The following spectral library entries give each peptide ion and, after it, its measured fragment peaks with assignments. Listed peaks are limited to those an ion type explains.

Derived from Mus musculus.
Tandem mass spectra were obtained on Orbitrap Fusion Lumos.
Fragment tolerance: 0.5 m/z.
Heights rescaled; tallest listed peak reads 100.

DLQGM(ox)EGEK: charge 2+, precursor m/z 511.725
129.16 | 45 (y1-H2O+)
147.15 | 17 (y1+)
201.18 | 100 (a2+)
229.18 | 11 (b2+)
258.15 | 7 (y2-H2O+)
316.14 | 10 (y3-NH3+)
333.17 | 18 (y3+)
388.90 | 9 (y7-H2O++)
444.16 | 7 (y4-H2O+)
462.21 | 10 (y4+)
666.27 | 22 (y6+)
672.33 | 6 (b6-H2O+)
730.35 | 6 (b7-NH3+)
777.25 | 12 (y7-NH3+)
794.27 | 6 (y7+)
Estimated probability: 99%

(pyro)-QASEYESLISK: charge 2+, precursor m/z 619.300
129.11 | 47 (y1-H2O+)
136.10 | 50 (Y immonium)
147.12 | 31 (y1+)
155.08 | 16 (a2+)
183.15 | 29 (b2+)
216.17 | 17 (y2-H2O+)
234.14 | 100 (y2+)
270.09 | 24 (b3+)
330.20 | 24 (y3-NH3+)
347.24 | 41 (y3+)
381.14 | 57 (b4-H2O+)
399.12 | 31 (b4+)
460.28 | 14 (y4+)
547.31 | 39 (y5+)
548.29 | 12 (y5+ iso1)
562.24 | 15 (b5+)
658.32 | 12 (y6-H2O+)
676.37 | 44 (y6+)
839.39 | 30 (y7+)
840.42 | 17 (y7+ iso1)
Estimated probability: 99%

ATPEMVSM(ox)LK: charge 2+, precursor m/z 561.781
129.14 | 100 (y1-H2O+)
145.08 | 42 (a2+)
147.12 | 69 (y1+)
173.04 | 42 (b2+)
242.13 | 32 (a3+ or y2-H2O+)
260.13 | 36 (y2+)
407.26 | 52 (y3+)
475.80 | 57 (y8++)
494.21 | 50 (y4+)
593.21 | 43 (y5+)
724.32 | 68 (y6+)
853.33 | 42 (y7+)
Estimated probability: 99%